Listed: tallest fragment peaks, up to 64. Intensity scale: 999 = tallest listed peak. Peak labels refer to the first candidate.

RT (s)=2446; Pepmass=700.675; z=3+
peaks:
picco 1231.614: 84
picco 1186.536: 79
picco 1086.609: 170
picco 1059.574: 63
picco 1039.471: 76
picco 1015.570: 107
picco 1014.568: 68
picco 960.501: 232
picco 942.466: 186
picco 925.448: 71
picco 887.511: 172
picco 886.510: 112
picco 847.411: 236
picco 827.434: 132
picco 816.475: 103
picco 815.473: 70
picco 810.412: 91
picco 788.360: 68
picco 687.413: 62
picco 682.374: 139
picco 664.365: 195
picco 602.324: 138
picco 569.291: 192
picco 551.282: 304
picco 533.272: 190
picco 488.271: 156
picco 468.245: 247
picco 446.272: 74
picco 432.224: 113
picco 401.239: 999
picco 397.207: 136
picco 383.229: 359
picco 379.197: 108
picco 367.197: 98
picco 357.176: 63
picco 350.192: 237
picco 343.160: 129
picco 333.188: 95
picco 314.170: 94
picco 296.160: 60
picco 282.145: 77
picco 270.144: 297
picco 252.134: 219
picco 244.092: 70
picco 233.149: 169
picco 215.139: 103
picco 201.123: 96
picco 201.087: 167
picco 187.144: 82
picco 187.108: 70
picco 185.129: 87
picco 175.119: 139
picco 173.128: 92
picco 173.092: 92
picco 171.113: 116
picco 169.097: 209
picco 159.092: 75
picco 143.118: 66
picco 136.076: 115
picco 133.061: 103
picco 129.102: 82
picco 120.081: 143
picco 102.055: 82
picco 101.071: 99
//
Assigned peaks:
- 101.071: imm. Q
- 102.055: imm. E
- 173.128: a2
- 175.119: y1
- 201.123: b2
- 350.192: y6^2
- 602.324: y5
- 788.360: b7
- 810.412: y7-17
- 827.434: y7
- 942.466: y8
First choice: VTTDEEIAEAVDQPPQTTR, 90%
PTMs: none
Molecular formula: C87H142N24O36
Theoretical neutral mass: 2099.0019 Da
Bonds covered: 7 of 18
Source protein: Pup--protein ligase (pafA, P9WNU7)
Residues the ladder does not order: V1-T2, T3-I7, A8-V11, P15-T18
Apparently also in the isolation window: EALAQAQQIISAR, 2+, precursor 699.89. Ions: b2 201.087, b3 314.170, y3 333.188, y4 446.272, y6 687.413, y7 815.473, y8 886.510, y9 1014.568

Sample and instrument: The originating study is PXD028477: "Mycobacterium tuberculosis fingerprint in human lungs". Species in the dataset: Homo sapiens and Mycobacterium tuberculosis H37Rv. Recorded for this sample: material: exhaled breath condensate; extract: total protein, trypsin digest. Proteolytic enzyme: trypsin. The mass spectrometer was Q Exactive HF-X.